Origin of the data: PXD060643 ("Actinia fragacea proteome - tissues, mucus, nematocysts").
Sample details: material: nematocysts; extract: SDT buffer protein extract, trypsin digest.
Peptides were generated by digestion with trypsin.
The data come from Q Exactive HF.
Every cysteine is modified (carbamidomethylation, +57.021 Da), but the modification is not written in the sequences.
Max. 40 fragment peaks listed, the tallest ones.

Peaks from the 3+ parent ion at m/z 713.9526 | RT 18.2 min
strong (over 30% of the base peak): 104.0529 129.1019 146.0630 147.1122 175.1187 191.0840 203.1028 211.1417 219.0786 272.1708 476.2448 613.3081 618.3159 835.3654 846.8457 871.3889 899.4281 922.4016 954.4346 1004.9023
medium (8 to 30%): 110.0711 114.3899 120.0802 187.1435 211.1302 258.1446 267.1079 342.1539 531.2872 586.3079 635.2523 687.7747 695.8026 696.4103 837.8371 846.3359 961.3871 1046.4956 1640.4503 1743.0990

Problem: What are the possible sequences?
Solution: MSTEGDEDDNFGTQHSNQK
Match probability: 0.99

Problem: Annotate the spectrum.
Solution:
| m/z | ion |
|---|---|
| 104.0529 | immonium M |
| 110.0711 | immonium H |
| 120.0802 | immonium F |
| 129.1019 | y1-H2O |
| 147.1122 | y1 |
| 191.0840 | a2 |
| 219.0786 | b2 |
| 258.1446 | y2-NH3 |
| 476.2448 | y4 |
| 613.3081 | y5 |
| 695.8026 | y12++ |
| 837.8371 | y15-NH3++ |
| 846.3359 | y15++ |
| 899.4281 | y8 |
| 961.3871 | y17++ |
| 1004.9023 | y18++ |
| 1046.4956 | y9 |

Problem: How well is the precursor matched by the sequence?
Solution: The computed m/z is 713.9555; the error is therefore -4.1 ppm.

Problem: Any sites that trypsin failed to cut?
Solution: Missed sites: 0.

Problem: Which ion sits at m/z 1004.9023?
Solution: The identity of the m/z 1004.9023 peak is y18++: the last 18 residues (STEGDEDDNFGTQHSNQK), charge 2+.

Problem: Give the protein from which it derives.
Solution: EIF-2-alpha kinase activator GCN1-like (LOC116287287, A0A6P8H2I4, Actinia tenebrosa), residues 1857 to 1875.